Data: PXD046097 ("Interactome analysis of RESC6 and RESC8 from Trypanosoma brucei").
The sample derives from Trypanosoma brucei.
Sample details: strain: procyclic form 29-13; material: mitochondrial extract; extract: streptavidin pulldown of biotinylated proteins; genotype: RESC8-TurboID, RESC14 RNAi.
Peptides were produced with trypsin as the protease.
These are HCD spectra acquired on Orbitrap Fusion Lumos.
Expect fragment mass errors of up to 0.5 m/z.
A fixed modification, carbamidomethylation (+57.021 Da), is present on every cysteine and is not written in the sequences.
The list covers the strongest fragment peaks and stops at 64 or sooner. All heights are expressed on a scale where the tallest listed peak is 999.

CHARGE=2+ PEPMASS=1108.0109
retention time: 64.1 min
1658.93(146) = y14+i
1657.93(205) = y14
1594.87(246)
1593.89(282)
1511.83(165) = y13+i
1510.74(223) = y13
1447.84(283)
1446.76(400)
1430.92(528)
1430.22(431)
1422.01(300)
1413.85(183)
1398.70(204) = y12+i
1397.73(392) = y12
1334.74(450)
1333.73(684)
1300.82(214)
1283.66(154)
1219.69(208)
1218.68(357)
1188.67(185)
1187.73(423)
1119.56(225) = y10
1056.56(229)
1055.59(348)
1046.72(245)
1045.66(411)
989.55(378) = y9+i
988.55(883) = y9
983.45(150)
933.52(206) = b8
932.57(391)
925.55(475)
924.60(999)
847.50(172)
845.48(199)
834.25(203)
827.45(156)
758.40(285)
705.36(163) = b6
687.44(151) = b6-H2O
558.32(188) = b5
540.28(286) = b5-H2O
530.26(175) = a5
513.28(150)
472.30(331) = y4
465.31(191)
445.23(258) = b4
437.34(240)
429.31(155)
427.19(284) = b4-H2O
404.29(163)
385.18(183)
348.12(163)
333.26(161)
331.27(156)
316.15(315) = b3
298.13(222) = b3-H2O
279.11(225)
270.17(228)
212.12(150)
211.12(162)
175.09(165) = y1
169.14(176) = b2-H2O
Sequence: EGEELFIDYMPGNTM[Oxidation]PLSR
Estimated probability: 98%
Mods: oxidation on M15; Monoisotopic mass: 2213.9973 Da; Precursor error: +4.5 ppm; Bond coverage: 10 of 18; Organism: Trypanosoma brucei; Neutral mass: 2214.007 Da